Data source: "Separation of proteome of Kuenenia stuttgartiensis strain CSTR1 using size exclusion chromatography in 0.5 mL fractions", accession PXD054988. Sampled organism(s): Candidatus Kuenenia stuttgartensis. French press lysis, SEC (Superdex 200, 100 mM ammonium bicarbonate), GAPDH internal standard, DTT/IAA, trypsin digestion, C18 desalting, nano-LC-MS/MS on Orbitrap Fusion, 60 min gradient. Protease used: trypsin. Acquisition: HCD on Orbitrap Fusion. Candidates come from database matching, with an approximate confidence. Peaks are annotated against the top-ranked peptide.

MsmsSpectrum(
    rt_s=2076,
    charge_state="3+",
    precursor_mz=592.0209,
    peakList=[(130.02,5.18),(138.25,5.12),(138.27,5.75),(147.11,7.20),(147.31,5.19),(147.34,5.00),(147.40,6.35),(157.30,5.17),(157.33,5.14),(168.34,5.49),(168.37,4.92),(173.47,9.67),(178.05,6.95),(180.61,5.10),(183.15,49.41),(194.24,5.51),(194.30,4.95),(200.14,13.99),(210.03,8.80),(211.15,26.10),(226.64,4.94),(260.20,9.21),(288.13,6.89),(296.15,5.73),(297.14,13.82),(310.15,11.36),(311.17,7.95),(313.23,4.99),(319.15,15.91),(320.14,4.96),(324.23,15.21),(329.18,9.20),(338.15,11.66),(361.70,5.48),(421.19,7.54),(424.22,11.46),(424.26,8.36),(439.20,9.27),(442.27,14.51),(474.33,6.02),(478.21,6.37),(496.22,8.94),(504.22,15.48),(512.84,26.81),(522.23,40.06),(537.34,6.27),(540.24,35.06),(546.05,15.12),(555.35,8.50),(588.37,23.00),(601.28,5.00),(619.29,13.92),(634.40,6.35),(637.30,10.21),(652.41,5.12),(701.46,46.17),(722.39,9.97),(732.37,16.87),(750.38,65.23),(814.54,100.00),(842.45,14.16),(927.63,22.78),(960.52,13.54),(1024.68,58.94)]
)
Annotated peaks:
147.11 y1
260.20 y2
474.33 y4
588.37 y5
701.46 y6
814.54 y7
927.63 y8
1024.68 y9
512.84 y9 2+
338.15 b3
439.20 b4
540.24 b5
637.30 b6
319.15 b6 2+
750.38 b7
424.22 b8 2+
960.52 b9
320.14 b3-H2O
421.19 b4-H2O
522.23 b5-H2O
619.29 b6-H2O
732.37 b7-H2O
722.39 a7
183.15 internal PI-CO
211.15 internal PI
311.17 internal INT-H2O
324.23 internal IPI
329.18 internal INT
442.27 internal LINT
652.41 internal PILINT
Putative peptide: EAHTTPIPILINTLLK - confident, 99%
Molecular formula: C82H140N20O23; Calculated mass: 1773.0400 Da; Mass error: +0.5 ppm; Bond coverage: 12 of 15; Measured neutral mass: 1773.041 Da; Residues whose order the peaks leave open: E1-H3, T13-L14